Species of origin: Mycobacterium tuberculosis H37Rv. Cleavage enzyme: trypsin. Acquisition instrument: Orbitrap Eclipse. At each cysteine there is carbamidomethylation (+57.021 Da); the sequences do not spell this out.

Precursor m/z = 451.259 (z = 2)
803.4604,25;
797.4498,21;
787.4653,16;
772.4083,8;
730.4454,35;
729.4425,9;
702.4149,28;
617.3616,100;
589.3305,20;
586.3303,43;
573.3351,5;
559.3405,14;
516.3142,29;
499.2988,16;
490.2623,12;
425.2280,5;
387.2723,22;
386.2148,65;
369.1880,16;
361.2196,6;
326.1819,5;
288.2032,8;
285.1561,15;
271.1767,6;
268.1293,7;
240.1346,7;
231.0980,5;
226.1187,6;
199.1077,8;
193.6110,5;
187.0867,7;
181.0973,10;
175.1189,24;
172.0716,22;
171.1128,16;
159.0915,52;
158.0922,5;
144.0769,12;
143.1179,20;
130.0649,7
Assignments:
| m/z | ion |
|---|---|
| 143.1179 | int(GL-28) |
| 144.0769 | a2 |
| 158.0922 | y1-17 |
| 171.1128 | int(GL) |
| 172.0716 | b2 |
| 175.1189 | y1 |
| 231.0980 | int(TE) |
| 268.1293 | b3-17 |
| 271.1767 | y2-17 |
| 285.1561 | b3 |
| 288.2032 | y2 |
| 387.2723 | y3 |
| 516.3142 | y4 |
| 617.3616 | y5 |
| 730.4454 | y6 |
| 787.4653 | y7 |
Proposed sequence: NGLTEVLR (99%)
Modified residues: none; Elemental formula: C38H68N12O13; Explained intensity: 46%; Backbone bonds with an ion: 7 of 7; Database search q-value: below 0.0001; Organism: Mycobacterium tuberculosis; Precursor neutral mass: 900.503 Da; Order not fixed by the main ion series: none
Likely interfering peptide: GAWSLPGGR [z=2] - y4 386.2148, y5 499.2988, y6 586.3303, y7 772.4083